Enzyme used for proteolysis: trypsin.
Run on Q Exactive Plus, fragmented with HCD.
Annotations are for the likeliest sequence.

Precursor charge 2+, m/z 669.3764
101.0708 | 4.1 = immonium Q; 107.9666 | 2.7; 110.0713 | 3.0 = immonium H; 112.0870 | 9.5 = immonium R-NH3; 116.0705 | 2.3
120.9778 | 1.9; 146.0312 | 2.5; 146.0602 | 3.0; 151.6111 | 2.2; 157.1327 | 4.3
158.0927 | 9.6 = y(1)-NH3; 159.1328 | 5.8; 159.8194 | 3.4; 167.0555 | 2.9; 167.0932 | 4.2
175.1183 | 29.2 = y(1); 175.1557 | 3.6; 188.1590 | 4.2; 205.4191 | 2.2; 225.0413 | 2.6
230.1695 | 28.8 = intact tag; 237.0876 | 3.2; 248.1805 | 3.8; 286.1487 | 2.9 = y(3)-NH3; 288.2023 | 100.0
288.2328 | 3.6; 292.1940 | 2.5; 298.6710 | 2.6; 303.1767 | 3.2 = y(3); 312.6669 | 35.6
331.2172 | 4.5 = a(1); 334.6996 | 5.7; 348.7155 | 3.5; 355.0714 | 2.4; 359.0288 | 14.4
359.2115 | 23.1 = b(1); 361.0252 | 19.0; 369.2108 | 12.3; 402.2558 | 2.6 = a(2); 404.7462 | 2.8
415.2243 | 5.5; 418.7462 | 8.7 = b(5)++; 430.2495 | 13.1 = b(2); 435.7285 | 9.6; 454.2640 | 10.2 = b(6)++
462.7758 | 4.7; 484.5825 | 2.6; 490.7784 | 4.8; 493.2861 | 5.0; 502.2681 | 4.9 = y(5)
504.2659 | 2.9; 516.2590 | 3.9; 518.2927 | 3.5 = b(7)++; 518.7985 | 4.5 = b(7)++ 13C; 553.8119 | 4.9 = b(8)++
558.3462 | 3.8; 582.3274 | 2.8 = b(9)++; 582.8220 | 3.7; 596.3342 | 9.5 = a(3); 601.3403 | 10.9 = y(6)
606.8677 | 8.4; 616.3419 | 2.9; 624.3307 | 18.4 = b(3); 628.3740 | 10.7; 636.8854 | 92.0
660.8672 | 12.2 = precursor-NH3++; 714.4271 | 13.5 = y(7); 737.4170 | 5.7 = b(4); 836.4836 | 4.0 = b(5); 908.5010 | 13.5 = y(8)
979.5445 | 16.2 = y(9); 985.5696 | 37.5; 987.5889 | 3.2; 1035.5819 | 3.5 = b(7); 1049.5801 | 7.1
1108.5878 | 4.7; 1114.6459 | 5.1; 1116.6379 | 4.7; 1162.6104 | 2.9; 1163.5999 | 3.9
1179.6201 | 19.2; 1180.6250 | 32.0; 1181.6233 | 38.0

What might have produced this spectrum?
1. [TMT6plex]-EAH[Carbamidomethyl]IVAQAGR	0.90

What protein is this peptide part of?
Protein translocase subunit SecA (secA, A0A5P6NC11), residues 474 to 483.

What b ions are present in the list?
b1, b2, b3, b4, b5, b6, b7, b8 and b9.

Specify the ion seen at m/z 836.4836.
The ion b(5) accounts for m/z 836.4836: the first 5 residues (EAHIV), charge 1+.